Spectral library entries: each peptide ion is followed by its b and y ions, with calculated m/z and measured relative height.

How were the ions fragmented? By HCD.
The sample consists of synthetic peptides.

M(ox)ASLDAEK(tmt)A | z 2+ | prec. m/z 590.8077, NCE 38
219.080[100] <b2>
762.419[79] <y5>
647.393[62] <y4>
447.313[41] <y2>
962.536[41] <y7>
576.355[36] <y3>
875.504[36] <y6>
306.112[21] <b3>
1033.573[7] <y8>
534.223[3] <b5>

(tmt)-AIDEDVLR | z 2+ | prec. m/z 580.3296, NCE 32
773.388[100] <b5>
387.271[66] <y3>
175.119[47] <y1>
529.318[42] <b3>
631.341[39] <y5>
872.456[34] <b6>
301.207[16] <b1>
985.540[15] <b7>
658.361[12] <b4>
502.298[11] <y4>
414.291[10] <b2>
859.452[9] <y7>
746.368[7] <y6>
288.203[4] <y2>

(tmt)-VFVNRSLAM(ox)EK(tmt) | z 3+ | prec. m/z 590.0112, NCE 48
476.307[100] <b2>
329.239[92] <b1>
376.276[87] <y1>
575.375[53] <b3>
505.318[42] <y2>
689.418[37] <b4>
423.263[23] <b5^2>
466.779[10] <b6^2>
1392.751[9] <b10>
523.321[7] <b7^2>
558.840[4] <b8^2>
723.391[4] <y4>